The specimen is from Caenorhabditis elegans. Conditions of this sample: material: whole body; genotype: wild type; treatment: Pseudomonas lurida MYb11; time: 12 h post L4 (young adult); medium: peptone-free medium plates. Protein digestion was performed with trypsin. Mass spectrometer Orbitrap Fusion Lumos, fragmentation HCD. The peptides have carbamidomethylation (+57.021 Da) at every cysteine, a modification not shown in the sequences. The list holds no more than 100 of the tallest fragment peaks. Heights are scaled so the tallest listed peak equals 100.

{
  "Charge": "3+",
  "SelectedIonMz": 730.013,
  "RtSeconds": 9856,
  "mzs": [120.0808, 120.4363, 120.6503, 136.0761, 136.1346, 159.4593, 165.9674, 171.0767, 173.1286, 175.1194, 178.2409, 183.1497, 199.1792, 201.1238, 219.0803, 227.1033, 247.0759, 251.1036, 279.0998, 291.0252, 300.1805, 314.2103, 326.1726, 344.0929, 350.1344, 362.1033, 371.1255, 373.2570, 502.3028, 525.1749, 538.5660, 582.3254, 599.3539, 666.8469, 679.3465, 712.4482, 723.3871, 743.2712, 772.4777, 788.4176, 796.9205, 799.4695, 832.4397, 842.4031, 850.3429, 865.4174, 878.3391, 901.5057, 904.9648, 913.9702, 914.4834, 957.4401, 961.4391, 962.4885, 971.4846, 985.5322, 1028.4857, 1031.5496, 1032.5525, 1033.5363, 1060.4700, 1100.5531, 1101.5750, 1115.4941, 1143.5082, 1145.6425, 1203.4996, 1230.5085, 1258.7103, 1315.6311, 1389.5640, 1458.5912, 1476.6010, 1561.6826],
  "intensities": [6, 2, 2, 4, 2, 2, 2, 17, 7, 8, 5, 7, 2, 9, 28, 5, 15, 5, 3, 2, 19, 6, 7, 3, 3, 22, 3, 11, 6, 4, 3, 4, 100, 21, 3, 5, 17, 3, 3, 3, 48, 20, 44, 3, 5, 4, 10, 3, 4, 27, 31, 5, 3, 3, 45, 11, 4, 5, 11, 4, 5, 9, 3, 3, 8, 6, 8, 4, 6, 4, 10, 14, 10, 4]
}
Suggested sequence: DMDYAFLPIDADSIPEVVR, carrying a sodium ion in place of a proton (+21.982 Da) at an undetermined site
Probability: 0.90
Protein: Vitellogenin-6 (vit-6, P18948)
Protein positions: 807-825
Taxon: Caenorhabditis elegans
Fragment annotation: {"imm(F)": 120.0808, "imm(Y)": 136.0761, "int(SI-CO)": 173.1286, "y1": 175.1194, "int(SI)": 201.1238, "a2": 219.0803, "int(PE)": 227.1033, "b2": 247.0759, "int(DY-CO)": 251.1036, "int(DY)": 279.0998, "y5++": 300.1805, "int(PEV)": 326.1726, "b3-H2O": 344.0929, "int(DYA)": 350.1344, "b3": 362.1033, "y3": 373.2570, "y4": 502.3028, "y5-NH3": 582.3254, "y5": 599.3539, "y12++": 666.8469, "y13++": 723.3871, "b6": 743.2712, "y14++": 796.9205, "y7": 799.4695, "y15++": 832.4397, "y16-H2O++": 904.9648, "y16++": 913.9702, "y17-H2O++": 962.4885, "y17++": 971.4846, "y9": 985.5322, "y18-NH3++": 1028.4857, "b10": 1203.4996, "b12": 1389.5640, "b13-H2O": 1458.5912, "b13": 1476.6010}